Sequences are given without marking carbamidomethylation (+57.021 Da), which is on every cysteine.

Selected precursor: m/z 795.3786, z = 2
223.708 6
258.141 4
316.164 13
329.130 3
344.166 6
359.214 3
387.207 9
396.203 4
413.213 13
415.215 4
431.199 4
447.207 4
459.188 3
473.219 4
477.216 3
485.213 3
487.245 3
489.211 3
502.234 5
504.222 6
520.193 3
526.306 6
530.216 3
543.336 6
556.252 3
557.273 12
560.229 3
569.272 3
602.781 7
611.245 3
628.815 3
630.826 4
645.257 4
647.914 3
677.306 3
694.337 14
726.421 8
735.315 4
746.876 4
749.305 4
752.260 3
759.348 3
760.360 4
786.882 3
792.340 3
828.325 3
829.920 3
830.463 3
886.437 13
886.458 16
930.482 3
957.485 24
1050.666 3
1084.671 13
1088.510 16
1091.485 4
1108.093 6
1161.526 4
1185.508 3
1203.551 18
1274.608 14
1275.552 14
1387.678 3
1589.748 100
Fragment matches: y(3) 413.213 | y(4) 526.306 | y(6) 726.421 | y(7) 886.437 | y(8) 957.485 | y(9) 1088.510 | y(10) 1203.551 | y(11) 1274.608 | y(12) 1387.678 | y(12)++ 694.337 | b(3) 316.164 | b(4) 387.207 | b(5) 502.234 | b(5)-NH3 485.213 | a(4) 359.214 | precursor 1589.748 | internal MLAN(deam) 431.199
Hits:
* AMLAN(deam)MACSLIEHK (0.99)
Mods: deamidation on N5; Molecular formula: C66H112N18O21S3; Theoretical neutral mass: 1588.7412 Da; Intensity explained: 55%; Bond coverage: 9 of 13; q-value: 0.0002; Source protein: Large ribosomal subunit protein bL17 (rplQ, A5FN14); Measured neutral mass: 1588.743 Da

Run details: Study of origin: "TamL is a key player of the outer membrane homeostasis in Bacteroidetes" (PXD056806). Sample organism: Flavobacterium johnsoniae. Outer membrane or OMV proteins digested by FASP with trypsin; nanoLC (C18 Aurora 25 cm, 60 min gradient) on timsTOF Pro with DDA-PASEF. Enzyme used for proteolysis: trypsin. Spectra from timsTOF Pro.